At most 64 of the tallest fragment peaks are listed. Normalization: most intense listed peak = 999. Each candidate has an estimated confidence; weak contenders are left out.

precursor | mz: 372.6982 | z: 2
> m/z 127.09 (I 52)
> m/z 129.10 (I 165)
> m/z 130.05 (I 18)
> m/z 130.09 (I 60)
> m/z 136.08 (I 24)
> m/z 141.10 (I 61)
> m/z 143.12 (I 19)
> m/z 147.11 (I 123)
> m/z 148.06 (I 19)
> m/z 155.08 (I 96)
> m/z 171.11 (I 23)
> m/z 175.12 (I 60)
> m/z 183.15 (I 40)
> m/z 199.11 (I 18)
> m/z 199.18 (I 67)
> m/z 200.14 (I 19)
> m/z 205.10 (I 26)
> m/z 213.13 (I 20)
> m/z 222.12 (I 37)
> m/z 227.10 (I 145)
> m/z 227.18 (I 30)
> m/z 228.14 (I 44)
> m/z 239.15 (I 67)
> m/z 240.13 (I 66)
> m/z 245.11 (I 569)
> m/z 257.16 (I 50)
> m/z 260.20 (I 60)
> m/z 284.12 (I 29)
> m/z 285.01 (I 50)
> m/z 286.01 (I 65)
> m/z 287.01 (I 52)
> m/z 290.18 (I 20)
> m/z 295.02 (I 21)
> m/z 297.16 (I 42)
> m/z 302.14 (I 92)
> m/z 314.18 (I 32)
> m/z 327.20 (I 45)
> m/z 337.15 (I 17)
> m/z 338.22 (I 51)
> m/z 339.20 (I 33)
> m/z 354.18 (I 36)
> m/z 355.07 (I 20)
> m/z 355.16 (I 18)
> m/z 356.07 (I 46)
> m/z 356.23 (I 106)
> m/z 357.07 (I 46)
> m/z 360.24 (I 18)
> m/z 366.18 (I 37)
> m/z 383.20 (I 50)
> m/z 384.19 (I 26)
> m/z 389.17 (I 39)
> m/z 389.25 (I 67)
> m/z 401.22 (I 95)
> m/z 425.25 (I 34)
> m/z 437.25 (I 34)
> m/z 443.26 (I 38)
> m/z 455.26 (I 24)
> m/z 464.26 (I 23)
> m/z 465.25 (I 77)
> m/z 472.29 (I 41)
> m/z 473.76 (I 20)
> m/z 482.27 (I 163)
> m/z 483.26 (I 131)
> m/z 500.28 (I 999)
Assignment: KQVSGPE 0.98
Theoretical neutral mass: 743.3814 Da
Precursor mass error: +0.6 ppm
Bond coverage: 5 of 6
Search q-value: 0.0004
From protein: Alpha-crystallin B chain (CRYAB, P02511)
Protein positions: 150-156
Neutral mass: 743.382 Da
Order not shown by the fragments: K1-Q2
Ion assignments:
* 148.06 = y_1
* 245.11 = y_2
* 302.14 = y_3
* 389.17 = y_4
* 257.16 = b_2
* 356.23 = b_3
* 443.26 = b_4
* 500.28 = b_5
* 130.05 = y_1-H2O
* 227.10 = y_2-H2O
* 284.12 = y_3-H2O
* 239.15 = b_2-H2O
* 240.13 = b_2-NH3
* 338.22 = b_3-H2O
* 339.20 = b_3-NH3
* 425.25 = b_4-H2O
* 213.13 = b_4-H2O++
* 482.27 = b_5-H2O
* 483.26 = b_5-NH3
* 472.29 = a_5
* 127.09 = internal-GP-CO
* 155.08 = internal-GP
* 200.14 = internal-QV-CO
* 228.14 = internal-QV

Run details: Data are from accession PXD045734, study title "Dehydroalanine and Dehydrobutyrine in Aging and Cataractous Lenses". organism=Homo sapiens. Sample details: material: lens fiber cells; extract: urea-insoluble fraction. Enzyme: trypsin. Instrument = Q Exactive; fragmentation = HCD.